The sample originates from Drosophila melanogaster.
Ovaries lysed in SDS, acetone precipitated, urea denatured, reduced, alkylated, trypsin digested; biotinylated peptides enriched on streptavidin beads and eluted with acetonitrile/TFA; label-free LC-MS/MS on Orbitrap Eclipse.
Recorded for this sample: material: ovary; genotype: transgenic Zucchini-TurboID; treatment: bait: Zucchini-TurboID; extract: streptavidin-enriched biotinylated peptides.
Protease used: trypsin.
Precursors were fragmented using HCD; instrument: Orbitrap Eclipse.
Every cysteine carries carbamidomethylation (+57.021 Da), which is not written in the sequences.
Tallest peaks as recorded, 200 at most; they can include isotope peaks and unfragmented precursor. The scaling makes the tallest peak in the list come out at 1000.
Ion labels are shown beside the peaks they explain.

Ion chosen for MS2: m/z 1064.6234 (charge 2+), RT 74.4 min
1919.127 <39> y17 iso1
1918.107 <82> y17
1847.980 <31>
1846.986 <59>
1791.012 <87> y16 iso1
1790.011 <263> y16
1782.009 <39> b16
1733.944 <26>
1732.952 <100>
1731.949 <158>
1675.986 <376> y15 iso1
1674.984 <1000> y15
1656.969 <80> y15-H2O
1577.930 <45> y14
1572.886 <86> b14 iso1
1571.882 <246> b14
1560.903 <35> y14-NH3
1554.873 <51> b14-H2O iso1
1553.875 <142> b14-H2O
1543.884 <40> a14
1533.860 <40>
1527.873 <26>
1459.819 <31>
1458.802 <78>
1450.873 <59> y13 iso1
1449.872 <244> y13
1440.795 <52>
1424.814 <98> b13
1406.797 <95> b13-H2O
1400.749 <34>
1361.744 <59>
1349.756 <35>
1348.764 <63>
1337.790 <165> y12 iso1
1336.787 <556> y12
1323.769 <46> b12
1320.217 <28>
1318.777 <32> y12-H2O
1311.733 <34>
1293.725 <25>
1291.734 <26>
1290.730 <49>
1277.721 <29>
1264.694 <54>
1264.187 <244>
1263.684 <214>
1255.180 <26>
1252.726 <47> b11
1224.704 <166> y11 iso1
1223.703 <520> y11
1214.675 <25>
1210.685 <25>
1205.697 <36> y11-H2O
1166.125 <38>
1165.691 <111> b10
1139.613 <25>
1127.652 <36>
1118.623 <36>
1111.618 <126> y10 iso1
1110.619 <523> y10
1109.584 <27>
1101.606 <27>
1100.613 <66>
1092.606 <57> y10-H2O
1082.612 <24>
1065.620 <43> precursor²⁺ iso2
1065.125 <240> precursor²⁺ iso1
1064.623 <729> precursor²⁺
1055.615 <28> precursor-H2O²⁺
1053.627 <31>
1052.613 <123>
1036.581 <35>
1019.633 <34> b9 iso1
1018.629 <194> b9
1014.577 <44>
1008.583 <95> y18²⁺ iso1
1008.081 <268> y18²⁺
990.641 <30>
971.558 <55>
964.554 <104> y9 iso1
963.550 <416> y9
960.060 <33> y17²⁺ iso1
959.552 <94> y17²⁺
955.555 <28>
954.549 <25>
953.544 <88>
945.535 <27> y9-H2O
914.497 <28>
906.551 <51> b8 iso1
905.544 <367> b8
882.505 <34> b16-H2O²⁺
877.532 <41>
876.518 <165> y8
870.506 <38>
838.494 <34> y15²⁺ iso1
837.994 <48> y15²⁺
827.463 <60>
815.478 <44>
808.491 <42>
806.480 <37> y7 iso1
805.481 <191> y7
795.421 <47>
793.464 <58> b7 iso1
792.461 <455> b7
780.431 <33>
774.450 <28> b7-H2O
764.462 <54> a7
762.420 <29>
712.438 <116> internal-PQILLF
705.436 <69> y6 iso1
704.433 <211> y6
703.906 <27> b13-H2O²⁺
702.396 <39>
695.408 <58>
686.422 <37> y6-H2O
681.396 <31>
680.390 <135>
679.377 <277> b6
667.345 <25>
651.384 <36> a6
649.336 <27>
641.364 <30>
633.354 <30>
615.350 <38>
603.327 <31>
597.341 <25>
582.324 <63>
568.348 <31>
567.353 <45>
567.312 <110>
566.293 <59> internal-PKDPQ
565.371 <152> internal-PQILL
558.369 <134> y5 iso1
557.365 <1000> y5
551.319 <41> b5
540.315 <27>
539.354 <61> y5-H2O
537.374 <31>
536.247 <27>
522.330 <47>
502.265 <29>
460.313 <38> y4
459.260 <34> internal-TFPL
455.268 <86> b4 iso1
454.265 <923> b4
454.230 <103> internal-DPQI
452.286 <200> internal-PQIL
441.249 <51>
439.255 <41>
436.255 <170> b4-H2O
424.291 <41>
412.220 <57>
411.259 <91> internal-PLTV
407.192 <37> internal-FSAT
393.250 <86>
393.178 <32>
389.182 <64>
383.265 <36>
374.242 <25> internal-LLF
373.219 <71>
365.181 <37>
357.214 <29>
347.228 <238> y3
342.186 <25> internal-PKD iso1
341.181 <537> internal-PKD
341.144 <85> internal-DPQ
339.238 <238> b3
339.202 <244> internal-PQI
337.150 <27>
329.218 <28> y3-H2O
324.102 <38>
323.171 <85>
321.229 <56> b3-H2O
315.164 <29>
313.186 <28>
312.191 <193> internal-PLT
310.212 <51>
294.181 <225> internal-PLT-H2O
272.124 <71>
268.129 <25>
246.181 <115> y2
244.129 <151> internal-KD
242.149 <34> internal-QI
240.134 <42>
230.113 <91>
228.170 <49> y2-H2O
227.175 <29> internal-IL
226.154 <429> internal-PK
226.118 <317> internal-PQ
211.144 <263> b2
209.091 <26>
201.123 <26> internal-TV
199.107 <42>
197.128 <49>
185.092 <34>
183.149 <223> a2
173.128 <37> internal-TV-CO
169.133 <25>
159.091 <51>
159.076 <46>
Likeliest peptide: LPKDPQILLFSATFPLTVK
Estimated probability: 99%
Elemental formula: C103H166N22O26
Monoisotopic mass: 2127.2344 Da
Precursor error: -1.0 ppm
Share of listed intensity explained: 78%
From protein: ATP-dependent RNA helicase me31b (me31B, P23128)
Taxon: Drosophila melanogaster
Neutral mass: 2127.232 Da
Residues whose order the peaks leave open: V18-K19
Apparently also in the isolation window: TGAYCIPVLEQIDPTKDYIQALVMVPTR/3 at m/z 1064.56, with b2 159.076, b3 230.113, y3 373.219, b4 393.178, y5 603.327, y6 702.396, y7 815.478, y9 1014.577, y10 1127.652, y11 1290.730, y15 1731.949